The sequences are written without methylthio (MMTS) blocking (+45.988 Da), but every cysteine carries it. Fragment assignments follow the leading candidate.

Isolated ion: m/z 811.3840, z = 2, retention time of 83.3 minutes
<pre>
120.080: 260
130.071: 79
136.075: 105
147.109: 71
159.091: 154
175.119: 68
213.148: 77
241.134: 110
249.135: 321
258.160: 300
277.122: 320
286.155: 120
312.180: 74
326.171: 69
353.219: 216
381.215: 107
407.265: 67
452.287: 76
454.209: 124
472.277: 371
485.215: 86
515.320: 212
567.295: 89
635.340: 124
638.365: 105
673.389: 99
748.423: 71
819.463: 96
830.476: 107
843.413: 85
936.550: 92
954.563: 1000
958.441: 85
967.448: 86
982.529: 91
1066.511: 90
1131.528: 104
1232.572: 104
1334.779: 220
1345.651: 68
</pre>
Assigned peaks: y4 472.277; y5 635.340; y6 748.423; y7 819.463; y8 982.529; y9 1131.528; y10 1232.572; y11 1345.651; b2 277.122; int. PEV 326.171; Imm-F 120.080; Imm-Y 136.075
Best candidate: FELTCYALYPEVK [99%]
Monoisotopic mass: 1620.7568 Da
Backbone bonds with an ion: 8 of 12
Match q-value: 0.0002
Source protein: Argininosuccinate synthase (ass1, A0AAD8FU30)
Order taken from the database: F1-E2, P10-K13

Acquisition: Sample organism: Acipenser baerii. Digest: trypsin. Acquired on Orbitrap Exploris 480.